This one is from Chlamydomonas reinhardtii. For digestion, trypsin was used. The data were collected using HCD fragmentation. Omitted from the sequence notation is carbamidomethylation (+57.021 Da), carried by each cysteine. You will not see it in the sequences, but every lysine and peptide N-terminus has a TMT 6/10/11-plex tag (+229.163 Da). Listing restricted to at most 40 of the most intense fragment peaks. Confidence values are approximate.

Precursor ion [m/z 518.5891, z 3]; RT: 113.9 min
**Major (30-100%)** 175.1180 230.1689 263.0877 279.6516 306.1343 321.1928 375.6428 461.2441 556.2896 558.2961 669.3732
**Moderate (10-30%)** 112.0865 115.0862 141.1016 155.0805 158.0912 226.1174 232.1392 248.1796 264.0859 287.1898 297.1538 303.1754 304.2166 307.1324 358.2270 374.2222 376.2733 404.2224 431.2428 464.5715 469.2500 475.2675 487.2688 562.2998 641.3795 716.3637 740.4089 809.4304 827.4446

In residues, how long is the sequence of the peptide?
The peptide is 13 residues long.

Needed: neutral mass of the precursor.
With 1.00728 as the proton mass, (m/z − 1.00728) × 3 = 1552.745 Da.

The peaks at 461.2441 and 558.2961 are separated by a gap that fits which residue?
Observed 97.0520, residue mass 97.0528, matched to proline (P).

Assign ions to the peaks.
y1 +R at 175.1180 | y4 +AAS at 404.2224 | y5 +G at 461.2441 | y6 +P at 558.2961 | y6(2+) at 279.6516 | y8 +SA at 716.3637 | b1 +Q at 358.2270 | b2 +E at 487.2688 | y1-NH3 at 158.0912 | b3-H3PO4 at 556.2896 | b4-H3PO4 at 669.3732 | b5-H3PO4 at 740.4089 | b6-H3PO4 at 827.4446 | int PG at 155.0805 | int APG at 226.1174 | int APGA at 297.1538 | immonium R-NH3 at 112.0865 | intact tag at 230.1689

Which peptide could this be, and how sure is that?
1) QES(+79.97)LASAPGAASR (prob. 99%)

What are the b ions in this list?
b1 and b2.

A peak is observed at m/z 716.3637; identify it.
Ion: y8. m/z: 716.3637. Corresponds to the last 8 residues (SAPGAASR), charge 1+.

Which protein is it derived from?
Uncharacterized protein (CHLRE_16g682850v5, A0A2K3CUY1), residues 485 to 497.

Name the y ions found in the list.
y1, y4, y5, y6 and y8.